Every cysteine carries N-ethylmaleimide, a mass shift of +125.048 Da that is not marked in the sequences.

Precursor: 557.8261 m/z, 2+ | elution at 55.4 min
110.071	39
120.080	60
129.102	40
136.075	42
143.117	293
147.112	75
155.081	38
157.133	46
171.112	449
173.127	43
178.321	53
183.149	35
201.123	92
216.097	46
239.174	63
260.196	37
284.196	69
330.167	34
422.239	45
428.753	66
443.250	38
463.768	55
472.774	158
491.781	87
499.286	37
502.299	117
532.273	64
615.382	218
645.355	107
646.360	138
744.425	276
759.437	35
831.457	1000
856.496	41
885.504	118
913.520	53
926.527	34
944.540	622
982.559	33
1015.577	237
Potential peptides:
- VALSELNQLK, 99%
Chemical formula: C49H87N13O16 | Precursor mass error: -1.5 ppm | Matched intensity: 76% | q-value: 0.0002 | Order taken from the database: N7-Q8
Peaks accounted for: 129.10 [y1-H2O], 143.12 [a2], 147.11 [y1], 171.11 [b2], 173.13 [int LS-CO], 201.12 [int LS], 260.20 [y2], 284.20 [b3], 330.17 [int LSE], 443.25 [int LSEL], 463.77 [y8-H2O^2+], 472.77 [y8^2+], 499.29 [y9-H2O^2+], 502.30 [y4], 615.38 [y5], 744.43 [y6], 831.46 [y7], 926.53 [y8-H2O], 944.54 [y8], 1015.58 [y9]

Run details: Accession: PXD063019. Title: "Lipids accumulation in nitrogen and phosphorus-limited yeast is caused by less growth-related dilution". Organisms in this study: Yarrowia lipolytica and Rhodotorula toruloides. Cleaved with trypsin. The experiment used HCD for fragmentation.